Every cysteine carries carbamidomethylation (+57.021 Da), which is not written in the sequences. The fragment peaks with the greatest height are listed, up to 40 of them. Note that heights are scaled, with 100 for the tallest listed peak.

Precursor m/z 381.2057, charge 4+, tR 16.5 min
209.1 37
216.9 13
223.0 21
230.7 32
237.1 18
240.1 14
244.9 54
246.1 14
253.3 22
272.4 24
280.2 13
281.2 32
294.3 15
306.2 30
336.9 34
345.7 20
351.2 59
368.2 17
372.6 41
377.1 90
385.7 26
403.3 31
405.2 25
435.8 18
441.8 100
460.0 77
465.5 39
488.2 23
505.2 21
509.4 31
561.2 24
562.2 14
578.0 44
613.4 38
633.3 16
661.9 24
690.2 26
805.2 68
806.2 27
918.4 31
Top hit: KAPAHVIDEEREK (0.99)
Modifications: none; Chemical formula: C65H108N20O22; Error: -0.7 ppm; Share of listed intensity explained: 57%; Bonds covered: 10 of 12; Source protein: Valine--tRNA ligase (valS, Q05873); Residues: 848-860; Order not shown by the fragments: R11-K13
Annotation:
209.1 37 ?
216.9 13 y3++
223.0 21 ?
230.7 32 ?
237.1 18 ?
240.1 14 ?
244.9 54 ?
246.1 14 ?
253.3 22 b5++
272.4 24 ?
280.2 13 ?
281.2 32 y4++
294.3 15 ?
306.2 30 ?
336.9 34 ?
345.7 20 y5++
351.2 59 ?
368.2 17 b4+
372.6 41 ?
377.1 90 ?
385.7 26 y9+++
403.3 31 y6++
405.2 25 ?
435.8 18 ?
441.8 100 y11+++
460.0 77 y7++
465.5 39 y12+++
488.2 23 b5-NH3+
505.2 21 b5+
509.4 31 y8++
561.2 24 y4+
562.2 14 ?
578.0 44 y9++
613.4 38 y10++
633.3 16 ?
661.9 24 y11++
690.2 26 y5+
805.2 68 y6+
806.2 27 y6+ iso1
918.4 31 y7+

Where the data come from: The origin of the sample is Bacillus subtilis subsp. subtilis NCIB 3610 = ATCC 6051 = DSM 10. Experimental condition: strain: NCIB 3610; material: pellicle biofilm cells; time: 32 h. The peptides result from digestion with trypsin. Method used for fragmentation: HCD. MS2 resolution: low (0.5 m/z tolerance).